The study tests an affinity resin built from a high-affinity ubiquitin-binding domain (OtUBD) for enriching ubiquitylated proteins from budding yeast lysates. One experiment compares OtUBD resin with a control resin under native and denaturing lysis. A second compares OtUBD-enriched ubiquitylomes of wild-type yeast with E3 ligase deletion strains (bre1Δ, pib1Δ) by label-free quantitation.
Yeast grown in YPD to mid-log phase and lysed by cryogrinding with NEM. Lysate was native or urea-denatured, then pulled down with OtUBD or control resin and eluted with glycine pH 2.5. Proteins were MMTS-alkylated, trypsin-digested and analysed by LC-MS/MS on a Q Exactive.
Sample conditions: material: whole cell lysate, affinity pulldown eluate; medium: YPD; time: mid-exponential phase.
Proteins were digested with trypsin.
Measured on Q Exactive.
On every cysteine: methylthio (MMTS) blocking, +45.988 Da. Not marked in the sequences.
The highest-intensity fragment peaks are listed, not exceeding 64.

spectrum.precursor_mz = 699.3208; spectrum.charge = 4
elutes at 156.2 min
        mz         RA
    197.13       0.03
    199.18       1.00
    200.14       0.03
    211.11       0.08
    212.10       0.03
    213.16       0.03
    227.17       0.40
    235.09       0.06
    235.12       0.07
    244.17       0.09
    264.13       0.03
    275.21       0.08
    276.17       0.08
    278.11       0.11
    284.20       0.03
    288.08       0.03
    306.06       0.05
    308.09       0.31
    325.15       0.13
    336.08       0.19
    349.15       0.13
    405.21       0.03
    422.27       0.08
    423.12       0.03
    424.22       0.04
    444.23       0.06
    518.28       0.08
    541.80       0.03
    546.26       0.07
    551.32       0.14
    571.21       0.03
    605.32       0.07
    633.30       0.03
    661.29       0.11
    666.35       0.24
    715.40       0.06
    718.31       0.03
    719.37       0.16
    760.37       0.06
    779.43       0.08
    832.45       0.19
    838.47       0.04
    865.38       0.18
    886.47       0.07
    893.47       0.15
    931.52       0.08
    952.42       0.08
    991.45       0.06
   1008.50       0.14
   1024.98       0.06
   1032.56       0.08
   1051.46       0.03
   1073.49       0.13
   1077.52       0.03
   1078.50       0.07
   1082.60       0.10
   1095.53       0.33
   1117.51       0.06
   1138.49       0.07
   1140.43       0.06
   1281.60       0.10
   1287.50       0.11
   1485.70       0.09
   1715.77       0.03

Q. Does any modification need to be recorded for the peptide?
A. Yes, deamidation on N11.

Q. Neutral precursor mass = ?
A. 2793.254 Da, from (m/z − 1.00728) × 4.

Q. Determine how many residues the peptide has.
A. 23 residues long.

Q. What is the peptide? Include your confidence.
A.
* LLCWSPPHVDN[+0.9840]GFWSDNIDEFKK: very likely

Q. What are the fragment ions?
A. 199.18 is a2 | 227.17 is b2 | 235.12 is internal PH | 275.21 is y2 | 276.17 is internal FK | 308.09 is internal CW-28 | 336.08 is internal CW | 405.21 is internal EFK | 422.27 is y3 | 423.12 is internal CWS | 546.26 is internal PPHVD | 551.32 is y4 | 661.29 is internal PPHVDN[+0.9840] | 666.35 is y5 | 779.43 is y6 | 893.47 is y7 | 1008.50 is y8 | 1024.98 is y17^2 | 1073.49 is y18^2 | 1077.52 is y9-18 | 1078.50 is y9-17 | 1095.53 is y9 | 1281.60 is y10 | 1485.70 is y12

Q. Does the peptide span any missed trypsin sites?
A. Missed cleavage count: 1; located after K22.